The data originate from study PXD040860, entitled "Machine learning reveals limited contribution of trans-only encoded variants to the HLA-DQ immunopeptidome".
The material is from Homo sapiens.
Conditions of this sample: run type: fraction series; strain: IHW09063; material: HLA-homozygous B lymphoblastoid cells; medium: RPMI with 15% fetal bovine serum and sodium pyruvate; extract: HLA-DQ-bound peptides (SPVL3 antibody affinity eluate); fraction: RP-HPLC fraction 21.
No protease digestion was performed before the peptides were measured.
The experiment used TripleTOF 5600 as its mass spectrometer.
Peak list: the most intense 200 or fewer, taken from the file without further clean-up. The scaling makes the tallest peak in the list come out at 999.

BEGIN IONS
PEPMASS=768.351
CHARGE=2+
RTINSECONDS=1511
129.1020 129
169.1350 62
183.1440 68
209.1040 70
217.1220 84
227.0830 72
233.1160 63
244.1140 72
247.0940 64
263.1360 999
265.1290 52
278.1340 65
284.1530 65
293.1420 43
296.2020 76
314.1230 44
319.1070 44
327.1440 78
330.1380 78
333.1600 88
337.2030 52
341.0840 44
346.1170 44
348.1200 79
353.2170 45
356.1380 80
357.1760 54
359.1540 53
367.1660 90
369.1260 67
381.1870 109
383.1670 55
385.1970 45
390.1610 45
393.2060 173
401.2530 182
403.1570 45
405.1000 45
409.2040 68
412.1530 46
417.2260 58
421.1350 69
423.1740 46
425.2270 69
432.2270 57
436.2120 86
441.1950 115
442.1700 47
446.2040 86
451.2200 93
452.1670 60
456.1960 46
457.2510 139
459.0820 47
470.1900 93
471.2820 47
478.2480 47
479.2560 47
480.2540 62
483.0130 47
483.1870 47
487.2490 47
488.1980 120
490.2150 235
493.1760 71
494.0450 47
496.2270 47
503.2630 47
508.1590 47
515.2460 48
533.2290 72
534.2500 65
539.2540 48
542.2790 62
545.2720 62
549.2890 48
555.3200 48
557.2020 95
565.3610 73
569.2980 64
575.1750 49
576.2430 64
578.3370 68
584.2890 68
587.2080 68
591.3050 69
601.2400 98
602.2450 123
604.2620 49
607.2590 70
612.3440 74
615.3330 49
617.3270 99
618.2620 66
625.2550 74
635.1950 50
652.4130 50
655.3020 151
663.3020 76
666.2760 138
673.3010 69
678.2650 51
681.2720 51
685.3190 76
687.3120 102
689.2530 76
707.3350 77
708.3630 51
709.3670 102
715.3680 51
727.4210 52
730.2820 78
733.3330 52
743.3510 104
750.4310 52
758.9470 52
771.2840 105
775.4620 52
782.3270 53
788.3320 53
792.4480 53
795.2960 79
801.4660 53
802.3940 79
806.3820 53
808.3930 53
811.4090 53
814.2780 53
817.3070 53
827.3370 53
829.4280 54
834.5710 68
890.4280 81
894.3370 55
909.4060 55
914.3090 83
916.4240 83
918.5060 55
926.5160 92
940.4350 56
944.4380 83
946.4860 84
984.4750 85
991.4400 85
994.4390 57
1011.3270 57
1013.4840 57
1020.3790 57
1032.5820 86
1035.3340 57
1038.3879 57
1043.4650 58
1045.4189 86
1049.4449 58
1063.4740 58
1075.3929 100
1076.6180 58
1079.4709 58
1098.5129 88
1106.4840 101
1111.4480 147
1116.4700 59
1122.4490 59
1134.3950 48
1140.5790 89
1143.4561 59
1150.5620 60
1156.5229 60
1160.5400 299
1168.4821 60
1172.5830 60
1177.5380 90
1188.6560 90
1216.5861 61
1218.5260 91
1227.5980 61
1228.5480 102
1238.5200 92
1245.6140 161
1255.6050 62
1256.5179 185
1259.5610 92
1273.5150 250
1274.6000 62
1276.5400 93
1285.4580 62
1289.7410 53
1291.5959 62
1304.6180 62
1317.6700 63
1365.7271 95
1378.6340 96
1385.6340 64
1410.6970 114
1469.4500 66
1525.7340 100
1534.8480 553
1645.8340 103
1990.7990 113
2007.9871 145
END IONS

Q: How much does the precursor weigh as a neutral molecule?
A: (m/z − 1.00728) × 2 = 1534.687 Da.

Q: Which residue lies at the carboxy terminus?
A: Phenylalanine, written F.

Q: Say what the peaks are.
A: 263.1360 y_2; 330.1380 int NSQ; 357.1760 int QVE; 359.1540 b_3; 470.1900 b_4-18; 488.1980 b_4; 602.2450 b_5; 689.2530 b_6; 817.3070 b_7; 829.4280 y_7-18; 916.4240 b_8; 1045.4189 b_9; 1143.4561 b_10-17; 1160.5400 y_10-17; 1177.5380 y_10; 1256.5179 b_11-17; 1273.5150 b_11

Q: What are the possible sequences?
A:
#1 DDKENSQVEDIPF (prob. 99%)

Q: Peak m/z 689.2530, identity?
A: m/z 689.2530 is due to b_6, that is, the first 6 residues (DDKENS), charge 1+.

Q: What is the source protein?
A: Integral membrane protein GPR180 (GPR180, Q86V85), residues 134 to 146.

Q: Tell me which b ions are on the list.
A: b3, b4, b5, b6, b7, b8, b9 and b11.